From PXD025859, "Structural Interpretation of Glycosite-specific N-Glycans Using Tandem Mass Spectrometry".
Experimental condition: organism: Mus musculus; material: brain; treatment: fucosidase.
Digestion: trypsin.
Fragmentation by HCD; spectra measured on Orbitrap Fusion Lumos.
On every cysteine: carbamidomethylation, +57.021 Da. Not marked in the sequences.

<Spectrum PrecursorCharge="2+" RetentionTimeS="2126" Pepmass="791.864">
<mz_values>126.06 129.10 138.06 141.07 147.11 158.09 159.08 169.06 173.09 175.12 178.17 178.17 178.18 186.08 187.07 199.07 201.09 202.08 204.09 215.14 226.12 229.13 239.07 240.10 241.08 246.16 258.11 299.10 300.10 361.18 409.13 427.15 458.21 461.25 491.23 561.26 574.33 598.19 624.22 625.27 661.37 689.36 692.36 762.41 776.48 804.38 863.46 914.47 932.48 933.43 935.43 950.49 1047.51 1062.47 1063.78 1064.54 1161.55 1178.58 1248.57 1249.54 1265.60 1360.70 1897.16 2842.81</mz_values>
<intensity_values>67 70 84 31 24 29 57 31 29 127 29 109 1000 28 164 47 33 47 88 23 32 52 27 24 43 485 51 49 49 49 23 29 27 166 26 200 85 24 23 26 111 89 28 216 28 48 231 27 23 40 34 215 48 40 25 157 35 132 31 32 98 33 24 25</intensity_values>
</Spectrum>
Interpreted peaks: 175.12 = y(1) +R, 246.16 = y(2) +A, 461.25 = y(4) +SQ, 574.33 = y(5) +I, 661.37 = y(6) +S, 762.41 = y(7) +T, 863.46 = y(8) +T, 950.49 = y(9) +S, 1064.54 = y(10) +N, 1178.58 = y(11) +N, 1265.60 = y(12) +S, 187.07 = b(2) +EG, 158.09 = y(1)-17, 229.13 = y(2)-17, 932.48 = y(9)-18, 1047.51 = y(10)-17, 1161.55 = y(11)-17, 169.06 = b(2)-18, 300.10 = b(3)-18, 159.08 = a(2), 202.08 = int(SN)
ID: EGMSNNSTTSISQAR (0.99)
Backbone bonds with an ion: 12 of 14
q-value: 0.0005